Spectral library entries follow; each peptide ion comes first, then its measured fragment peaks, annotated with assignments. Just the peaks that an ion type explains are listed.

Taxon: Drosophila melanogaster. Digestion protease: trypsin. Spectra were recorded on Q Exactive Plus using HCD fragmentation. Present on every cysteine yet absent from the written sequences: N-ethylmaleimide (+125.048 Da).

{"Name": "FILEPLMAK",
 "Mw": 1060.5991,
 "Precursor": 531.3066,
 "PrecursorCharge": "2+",
 "ions": {"84.045": [55, "imm(E-H2O)"], "84.082": [120, "imm(K-NH3)"], "86.097": [1000, "imm(L/I)"], "102.055": [53, "imm(E)"], "120.081": [640, "imm(F)"], "129.103": [135, "y1-H2O"], "130.086": [56, "y1-NH3"], "147.113": [105, "y1"], "183.149": [67, "int PL-CO"], "211.144": [63, "int PL"], "215.139": [62, "int LE-CO"], "218.150": [43, "y2"], "233.165": [826, "a2"], "243.134": [63, "int LE"], "261.160": [253, "b2"], "342.185": [58, "int PLM"], "349.190": [64, "y3"], "413.222": [49, "int PLMA"], "559.328": [385, "y5"], "670.360": [40, "y6-H2O"], "688.372": [89, "y6"], "801.454": [499, "y7"]}}
How sure: 99%

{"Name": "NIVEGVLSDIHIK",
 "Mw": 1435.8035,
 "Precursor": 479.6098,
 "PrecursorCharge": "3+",
 "ions": {"110.072": [126, "imm(H)"], "129.102": [157, "y1-H2O"], "147.113": [77, "y1"], "200.139": [1000, "a2"], "228.134": [266, "b2"], "286.140": [259, "int VEG"], "327.203": [70, "b3"], "357.214": [120, "int GVLS"], "397.256": [148, "y3"], "413.245": [119, "y7 2+"], "453.209": [100, "int SDIH"], "510.340": [174, "y4"], "546.806": [106, "y10-H2O 2+"], "625.366": [119, "y5"], "712.399": [501, "y6"], "825.483": [427, "y7"], "981.573": [241, "y9"]}}
How sure: 99%

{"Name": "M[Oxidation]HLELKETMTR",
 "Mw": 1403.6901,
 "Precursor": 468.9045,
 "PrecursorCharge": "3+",
 "ions": {"102.055": [197, "imm(E)"], "110.072": [325, "imm(H)"], "175.119": [334, "y1"], "215.139": [207, "int LE-CO"], "221.103": [407, "b2-CH4SO"], "243.134": [188, "int LE"], "258.156": [228, "y2-H2O"], "276.167": [159, "y2"], "285.102": [294, "b2"], "383.200": [138, "y6 2+"], "398.186": [190, "b3"], "407.207": [283, "y3"], "439.742": [258, "y7 2+"], "447.571": [489, "precursor-CH4SO 3+"], "462.901": [144, "precursor-H2O 3+"], "463.230": [203, "precursor-NH3 3+"], "508.255": [751, "y4"], "527.228": [399, "b4"], "560.805": [353, "y9 2+"], "619.287": [134, "y5-H2O"], "629.335": [199, "y10 2+"], "637.297": [1000, "y5"], "640.313": [217, "b5"]}}
How sure: 99%

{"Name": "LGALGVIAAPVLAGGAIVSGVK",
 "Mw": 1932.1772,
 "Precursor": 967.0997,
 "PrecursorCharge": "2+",
 "ions": {"242.150": [116, "b3"], "270.181": [51, "int LGV"], "299.171": [88, "int GALG"], "327.239": [46, "a4"], "341.218": [131, "int ALGV"], "355.234": [41, "b4"], "384.260": [68, "a5"], "390.235": [42, "y4"], "412.256": [125, "b5"], "483.329": [185, "a6"], "489.303": [46, "y5"], "511.324": [308, "b6"], "596.414": [51, "a7"], "624.409": [75, "b7"], "695.447": [87, "b8"], "748.472": [47, "b9-H2O"], "766.482": [94, "b9"], "787.467": [112, "y9"], "858.505": [80, "y10"], "971.588": [65, "y11"], "1167.710": [1000, "y13"], "1238.747": [350, "y14"], "1309.785": [400, "y15"], "1422.868": [347, "y16"], "1578.959": [58, "y18"]}}
How sure: 99%

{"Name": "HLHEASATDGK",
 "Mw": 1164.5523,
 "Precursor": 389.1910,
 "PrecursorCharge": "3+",
 "ions": {"84.045": [166, "imm(E-H2O)"], "84.081": [439, "imm(K-NH3)"], "86.097": [92, "imm(L/I)"], "102.055": [608, "imm(E)"], "110.072": [431, "imm(H)"], "129.102": [486, "y1-H2O"], "130.086": [172, "y1-NH3"], "131.082": [91, "int AS-CO"], "147.113": [272, "y1"], "159.077": [121, "int AS"], "186.124": [172, "y2-H2O"], "194.608": [237, "b3 2+"], "204.135": [1000, "y2"], "217.082": [217, "int TD"], "251.150": [251, "b2"], "259.130": [905, "b4 2+"], "294.648": [582, "b5 2+"], "319.161": [174, "y3"], "329.159": [300, "b6-H2O 2+"], "338.164": [288, "b6 2+"], "364.678": [156, "b7-H2O 2+"], "370.199": [579, "b3-H2O"], "373.683": [115, "b7 2+"], "383.188": [143, "precursor-H2O 3+"], "415.201": [153, "b8-H2O 2+"], "420.209": [284, "y4"], "472.715": [109, "b9-H2O 2+"], "481.721": [123, "b9 2+"], "491.246": [208, "y5"], "517.252": [145, "b4"], "578.278": [489, "y6"], "649.316": [164, "y7"]}}
How sure: 99%

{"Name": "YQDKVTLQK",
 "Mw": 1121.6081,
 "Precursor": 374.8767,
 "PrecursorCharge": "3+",
 "ions": {"84.045": [105, "imm(Q-NH3)"], "84.081": [608, "imm(K-NH3)"], "86.097": [473, "imm(L/I)"], "101.072": [72, "imm(Q)"], "129.102": [523, "y1-H2O"], "130.087": [117, "y1-NH3"], "136.076": [1000, "imm(Y)"], "147.113": [267, "y1"], "258.145": [67, "y2-NH3"], "275.171": [60, "y2"], "292.129": [68, "b2"], "388.255": [68, "y3"], "416.250": [104, "y7 2+"], "471.275": [103, "y8-H2O 2+"], "471.767": [315, "y8-NH3 2+"], "489.303": [153, "y4"], "588.372": [75, "y5"]}}
How sure: 99%